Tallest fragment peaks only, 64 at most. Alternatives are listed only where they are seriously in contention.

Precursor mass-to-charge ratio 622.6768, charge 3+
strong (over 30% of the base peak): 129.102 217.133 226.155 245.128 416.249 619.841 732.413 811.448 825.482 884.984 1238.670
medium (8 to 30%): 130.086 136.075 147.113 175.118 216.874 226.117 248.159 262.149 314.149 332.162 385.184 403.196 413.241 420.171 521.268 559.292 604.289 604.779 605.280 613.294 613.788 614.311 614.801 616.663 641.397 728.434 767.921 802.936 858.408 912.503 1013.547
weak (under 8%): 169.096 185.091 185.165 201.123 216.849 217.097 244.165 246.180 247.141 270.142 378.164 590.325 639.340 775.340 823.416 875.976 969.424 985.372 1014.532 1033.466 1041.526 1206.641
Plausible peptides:
- PFSAPKPQTSPSPKPATK (confidence 99%)
Theoretical neutral mass: 1865.0047 Da
Mass error: +2.1 ppm
Bonds covered: 13 of 17
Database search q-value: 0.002
Source protein: Adenylyl cyclase-associated protein 1 (Cap1, P40124)
Taxon: Mus musculus
Observed mass: 1865.009 Da
What each peak is: [(129.102, "y1-H2O"), (130.086, "y1-NH3"), (147.113, "y1"), (169.096, "int(AP)"), (185.091, "int(SP)"), (217.133, "a2"), (226.117, "int(PQ)"), (226.155, "int(PK)"), (245.128, "b2"), (248.159, "y2"), (270.142, "int(PAT)"), (314.149, "b3-H2O"), (332.162, "b3"), (385.184, "b4-H2O"), (403.196, "b4"), (413.241, "y8^2"), (416.249, "y4"), (521.268, "b10^2"), (590.325, "y17^3"), (616.663, "prec-H2O^3"), (619.841, "y12^2"), (639.340, "int(PKPQTS)"), (641.397, "y6"), (728.434, "y7"), (732.413, "y14^2"), (767.921, "y15^2"), (802.936, "y16-NH3^2"), (811.448, "y16^2"), (825.482, "y8"), (875.976, "y17-H2O^2"), (884.984, "y17^2"), (912.503, "y9"), (1013.547, "y10"), (1041.526, "b10"), (1238.670, "y12")]

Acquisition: In terms of species, the sample is from Mus musculus. Conditions of this sample: strain: C57BL/6; material: jejunum enterocytes. The peptides come from proteins digested with trypsin. Peptides were fragmented with HCD.